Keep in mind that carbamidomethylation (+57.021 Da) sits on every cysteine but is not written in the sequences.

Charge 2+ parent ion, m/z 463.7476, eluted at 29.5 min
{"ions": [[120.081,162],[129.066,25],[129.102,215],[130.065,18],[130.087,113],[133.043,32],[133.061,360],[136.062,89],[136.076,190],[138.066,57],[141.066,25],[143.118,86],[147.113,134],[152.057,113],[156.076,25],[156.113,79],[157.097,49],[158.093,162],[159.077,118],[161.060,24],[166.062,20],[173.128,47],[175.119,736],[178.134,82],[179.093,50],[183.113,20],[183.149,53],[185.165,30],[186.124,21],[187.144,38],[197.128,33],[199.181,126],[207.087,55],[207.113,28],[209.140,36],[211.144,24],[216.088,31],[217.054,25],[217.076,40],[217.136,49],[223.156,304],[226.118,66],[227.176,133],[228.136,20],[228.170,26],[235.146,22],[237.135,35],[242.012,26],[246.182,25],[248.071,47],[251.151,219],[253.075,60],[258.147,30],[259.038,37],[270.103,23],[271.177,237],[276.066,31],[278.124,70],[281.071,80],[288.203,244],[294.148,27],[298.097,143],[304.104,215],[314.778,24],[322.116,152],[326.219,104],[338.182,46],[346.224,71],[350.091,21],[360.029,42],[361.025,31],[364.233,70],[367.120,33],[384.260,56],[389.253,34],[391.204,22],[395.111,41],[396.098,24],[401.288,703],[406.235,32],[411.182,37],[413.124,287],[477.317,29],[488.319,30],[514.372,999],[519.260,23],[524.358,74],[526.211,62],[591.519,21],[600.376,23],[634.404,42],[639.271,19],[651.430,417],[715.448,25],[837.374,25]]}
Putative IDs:
- DCHIILR (confidence 0.99)
Modified residues: only the fixed ones
Formula: C39H67N13O11S
Cleavages seen: 6 of 6
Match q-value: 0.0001
Species: Proteus mirabilis
Explained peaks: 175.119 y1 +R | 288.203 y2 +L | 401.288 y3 +I | 514.372 y4 +I | 651.430 y5 +H | 326.219 y5^2 | 406.235 y6^2 +C | 276.066 b2 +DC | 413.124 b3 +H | 526.211 b4 +I | 158.093 y1-17 | 271.177 y2-17 | 384.260 y3-17 | 634.404 y5-17 | 395.111 b3-18 | 248.071 a2 | 199.181 int II-28 | 223.156 int HI-28 | 227.176 int II | 251.151 int HI | 270.103 int CH-28 | 298.097 int CH | 364.233 int HII | 411.182 int CHI | 477.317 int HIIL | 133.043 immonium C(cam)

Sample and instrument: The study covers Candida albicans and Proteus mirabilis HI4320. Recorded for this sample: strain: HI4320; medium: KBM cell culture medium; treatment: none (unconditioned medium); time: 5 h. The peptides come from proteins digested with trypsin. The instrument was Q Exactive HF.